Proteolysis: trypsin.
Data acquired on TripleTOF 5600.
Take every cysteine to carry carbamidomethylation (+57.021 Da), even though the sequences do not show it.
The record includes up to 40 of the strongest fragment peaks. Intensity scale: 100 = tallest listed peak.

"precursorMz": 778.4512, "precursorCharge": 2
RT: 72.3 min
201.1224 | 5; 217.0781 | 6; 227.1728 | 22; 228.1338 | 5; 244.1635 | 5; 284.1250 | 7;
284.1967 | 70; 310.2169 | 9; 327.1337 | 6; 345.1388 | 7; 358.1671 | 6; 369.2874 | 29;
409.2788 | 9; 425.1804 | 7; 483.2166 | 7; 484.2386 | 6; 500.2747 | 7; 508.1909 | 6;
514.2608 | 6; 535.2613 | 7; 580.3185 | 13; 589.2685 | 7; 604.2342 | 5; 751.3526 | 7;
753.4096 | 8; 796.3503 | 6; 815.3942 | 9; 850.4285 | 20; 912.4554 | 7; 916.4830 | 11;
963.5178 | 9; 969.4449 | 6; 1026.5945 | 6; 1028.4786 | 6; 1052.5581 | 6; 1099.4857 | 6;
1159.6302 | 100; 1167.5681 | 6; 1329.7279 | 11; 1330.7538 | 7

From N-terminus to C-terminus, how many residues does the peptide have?
Residue count: 14.

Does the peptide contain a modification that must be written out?
Negative.

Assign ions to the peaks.
y2 = 244.1635, y6 = 751.3526, y7 = 850.4285, y8 = 963.5178, y10 = 1159.6302, y10(2+) = 580.3185, y12 = 1329.7279, b2 = 227.1728, b3 = 284.1967, internal SEQ = 345.1388, internal PVIV = 409.2788

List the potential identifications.
* ILGIPVIVSEQYPK 0.90

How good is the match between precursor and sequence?
The calculated value is m/z 778.4583, and the resulting error is -9.2 ppm.

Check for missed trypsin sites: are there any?
None were missed.